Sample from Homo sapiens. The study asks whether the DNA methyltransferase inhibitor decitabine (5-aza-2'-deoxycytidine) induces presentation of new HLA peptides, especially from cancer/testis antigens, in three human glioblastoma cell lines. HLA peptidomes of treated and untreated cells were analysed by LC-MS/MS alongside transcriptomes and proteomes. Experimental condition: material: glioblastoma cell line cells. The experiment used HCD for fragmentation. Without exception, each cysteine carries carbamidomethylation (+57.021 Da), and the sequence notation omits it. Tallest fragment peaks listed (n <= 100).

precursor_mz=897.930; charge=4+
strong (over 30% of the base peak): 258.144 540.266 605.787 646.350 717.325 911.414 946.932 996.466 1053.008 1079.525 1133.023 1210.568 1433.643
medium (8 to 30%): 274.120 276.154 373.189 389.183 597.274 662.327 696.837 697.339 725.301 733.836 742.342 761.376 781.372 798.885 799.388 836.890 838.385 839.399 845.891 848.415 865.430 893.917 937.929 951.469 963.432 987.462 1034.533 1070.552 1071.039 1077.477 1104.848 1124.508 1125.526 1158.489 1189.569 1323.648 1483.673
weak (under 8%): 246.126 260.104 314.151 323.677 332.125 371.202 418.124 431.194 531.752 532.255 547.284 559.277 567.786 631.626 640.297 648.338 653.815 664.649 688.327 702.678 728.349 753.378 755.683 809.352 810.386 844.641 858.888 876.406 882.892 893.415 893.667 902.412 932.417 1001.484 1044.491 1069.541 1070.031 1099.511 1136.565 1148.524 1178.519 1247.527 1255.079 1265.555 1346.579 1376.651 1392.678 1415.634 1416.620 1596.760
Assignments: 246.126 is internal LC-CO | 258.144 is y2-H2O | 260.104 is internal MQ | 274.120 is internal LC | 276.154 is y2 | 323.677 is y5^2 | 332.125 is internal AME | 371.202 is internal DVR | 373.189 is internal LQM | 389.183 is internal MEK | 431.194 is internal VAME | 531.752 is b9-NH3^2 | 532.255 is b9-NH3^2 iso1 | 540.266 is b9^2 | 547.284 is y4 | 597.274 is b10-NH3^2 | 605.787 is b10^2 | 631.626 is y17^3 | 646.350 is y5 | 653.815 is b11-NH3^2 | 662.327 is b11^2 | 664.649 is y18^3 | 717.325 is y13^2 | 725.301 is b6 | 733.836 is b12-NH3^2 | 742.342 is b12^2 | 755.683 is y20^3 | 761.376 is y6 | 781.372 is y14^2 | 798.885 is b13^2 | 799.388 is b13^2 iso1 | 810.386 is a7 | 836.890 is y15-H2O^2 | 838.385 is b7 | 845.891 is y15^2 | 848.415 is b14^2 | 876.406 is y7 | 893.415 is prec-NH3^4 | 893.667 is prec-NH3^4 iso1 | 893.917 is prec-NH3^4 iso2 | 902.412 is y16-H2O^2 | 911.414 is y16^2 | 937.929 is y17-H2O^2 | 946.932 is y17^2 | 951.469 is b8 | 963.432 is y8 | 987.462 is y18-H2O^2 | 996.466 is y18^2 | 1044.491 is y19-NH3^2 | 1053.008 is y19^2 | 1077.477 is y9 | 1079.525 is b9 | 1104.848 is b29^3 | 1124.508 is y20-NH3^2 | 1133.023 is y20^2 | 1178.519 is y10 | 1189.569 is y21^2 | 1210.568 is b10 | 1255.079 is y22^2 | 1265.555 is y11 | 1323.648 is b11 | 1415.634 is y13-H2O | 1416.620 is y13-NH3 | 1433.643 is y13 | 1483.673 is b12 | 1596.760 is b13
Proposed peptide: DVMQNHLLQMLCLVAMEKPASTNSDDVRDEK isolated at M+1 (probable, 90%)
Chemical formula: C148H247N43O52S4; Monoisotopic mass: 3586.6888 Da; Matched intensity: 82%; Backbone bonds with an ion: 22 of 30; Source protein: Glucose-6-phosphate 1-dehydrogenase (G6PD, P11413); Precursor neutral mass: 3587.691 Da (M+1 peak)